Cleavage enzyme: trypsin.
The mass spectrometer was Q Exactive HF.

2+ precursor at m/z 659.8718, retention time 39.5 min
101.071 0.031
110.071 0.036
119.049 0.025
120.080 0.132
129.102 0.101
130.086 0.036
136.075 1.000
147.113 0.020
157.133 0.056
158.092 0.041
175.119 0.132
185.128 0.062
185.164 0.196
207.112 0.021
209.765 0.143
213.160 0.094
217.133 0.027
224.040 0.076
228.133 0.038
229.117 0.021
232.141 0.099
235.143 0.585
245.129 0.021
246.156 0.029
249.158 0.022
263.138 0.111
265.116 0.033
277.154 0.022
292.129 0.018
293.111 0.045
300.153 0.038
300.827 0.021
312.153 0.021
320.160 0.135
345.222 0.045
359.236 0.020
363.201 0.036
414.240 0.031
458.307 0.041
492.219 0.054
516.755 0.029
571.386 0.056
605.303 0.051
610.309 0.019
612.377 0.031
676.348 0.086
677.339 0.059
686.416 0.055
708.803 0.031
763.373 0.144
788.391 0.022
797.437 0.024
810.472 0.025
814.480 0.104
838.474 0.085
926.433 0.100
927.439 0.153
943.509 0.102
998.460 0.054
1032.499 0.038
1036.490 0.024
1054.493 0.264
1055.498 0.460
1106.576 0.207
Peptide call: VIYEQDLIVAR
ID confidence: 99%
Chemical formula: C60H99N15O18 | Monoisotopic mass: 1317.7293 Da | Error: -0.2 ppm | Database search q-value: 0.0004 | Residues whose order the peaks leave open: V1-I2
Marked peaks:
- y1, 175.119
- y2, 246.156
- y3, 345.222
- y4, 458.307
- y5, 571.386
- y6, 686.416
- y7, 814.480
- y8, 943.509
- y9, 1106.576
- b2, 213.160
- y1-17, 158.092
- y7-17, 797.437
- a2, 185.164
- Q immonium, 101.071
- Y immonium, 136.075
Probable co-eluting peptide: YVGAYSALMEGR (2+, m/z 658.82): y2 232.141, b2 263.138, b3 320.160, y4 492.219, y5 605.303, y7 763.373, y8 926.433, y10 1054.493